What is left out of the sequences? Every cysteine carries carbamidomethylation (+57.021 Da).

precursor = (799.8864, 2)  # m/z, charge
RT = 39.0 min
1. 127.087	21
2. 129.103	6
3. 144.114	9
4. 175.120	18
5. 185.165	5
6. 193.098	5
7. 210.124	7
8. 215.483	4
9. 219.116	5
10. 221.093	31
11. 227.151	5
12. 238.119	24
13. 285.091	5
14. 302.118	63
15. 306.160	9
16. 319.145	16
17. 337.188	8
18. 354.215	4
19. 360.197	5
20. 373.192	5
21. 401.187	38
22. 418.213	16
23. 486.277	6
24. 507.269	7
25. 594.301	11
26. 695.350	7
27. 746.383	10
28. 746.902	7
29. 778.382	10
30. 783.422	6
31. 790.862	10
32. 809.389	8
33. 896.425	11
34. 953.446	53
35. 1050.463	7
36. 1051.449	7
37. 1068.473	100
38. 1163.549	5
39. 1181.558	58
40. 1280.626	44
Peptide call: K(carb)M(ox)VIDGSNTSGFQR 85%
Chemical formula: C65H107N21O24S | Calculated monoisotopic mass: 1597.7519 Da | Matched intensity: 72% | Cleavages seen: 10 of 13 | Protein: Glutamyl-tRNA(Gln) amidotransferase subunit E (gatE, Q6LXT2) | Organism: Methanococcus maripaludis | Precursor neutral mass: 1597.758 Da | Order not fixed by the main ion series: K1-M2, G11-Q13
Peak annotations:
* 175.120 = y1
* 507.269 = y4
* 594.301 = y5
* 695.350 = y6
* 809.389 = y7
* 896.425 = y8
* 953.446 = y9
* 1068.473 = y10
* 1181.558 = y11
* 1280.626 = y12
* 319.145 = b2
* 418.213 = b3
* 1050.463 = y10-H2O
* 1051.449 = y10-NH3
* 1163.549 = y11-H2O
* 302.118 = b2-NH3
* 354.215 = b3-CH4SO
* 401.187 = b3-NH3
* 144.114 = a1
* 360.197 = internal M(ox)VI

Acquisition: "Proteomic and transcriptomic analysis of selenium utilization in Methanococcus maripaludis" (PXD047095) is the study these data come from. Material from Methanococcus maripaludis was analysed. Enzyme: trypsin. Instrument = Q Exactive; fragmentation = HCD.